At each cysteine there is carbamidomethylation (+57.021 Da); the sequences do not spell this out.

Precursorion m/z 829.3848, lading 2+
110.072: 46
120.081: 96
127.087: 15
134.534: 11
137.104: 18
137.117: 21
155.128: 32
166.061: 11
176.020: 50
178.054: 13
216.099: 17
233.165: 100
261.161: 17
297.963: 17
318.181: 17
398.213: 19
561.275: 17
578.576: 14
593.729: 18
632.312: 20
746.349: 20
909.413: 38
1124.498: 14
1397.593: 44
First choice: IFGTDSQYNAYNEK[+8.0142]
Reliability: 99%
Mods: a heavy SILAC label on K14 | Molecular formula: C67[13C]6H104N16[15N]2O26 | Calculated mass: 1656.7511 Da | Error: +2.4 ppm | Bond coverage: 9 of 13 | Protein: Methylsterol monooxygenase 1 (MSMO1, Q15800) | Protein positions: 271-284 | Order taken from the database: I1-F2, T4-D5, S6-Q7, N12-E13
Fragment matches: 120.081 -> immonium F, 137.117 -> y1-H2O+, 155.128 -> y1+, 216.099 -> internal-SQ, 233.165 -> a2+, 261.161 -> b2+, 318.181 -> b3+, 398.213 -> y3+, 561.275 -> y4+, 632.312 -> y5+, 746.349 -> y6+, 909.413 -> y7+, 1124.498 -> y9+, 1397.593 -> y12+

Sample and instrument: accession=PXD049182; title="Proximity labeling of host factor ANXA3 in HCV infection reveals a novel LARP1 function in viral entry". Conditions of this sample: organism: Homo sapiens; hepatitis C virus; strain: Huh7.5; material: cell lysate streptavidin pull-down; extract: biotinylated proteins, streptavidin enrichment, in-gel trypsin digest. Digestion of the proteins employed trypsin. Fragmentation: HCD; instrument: Q Exactive.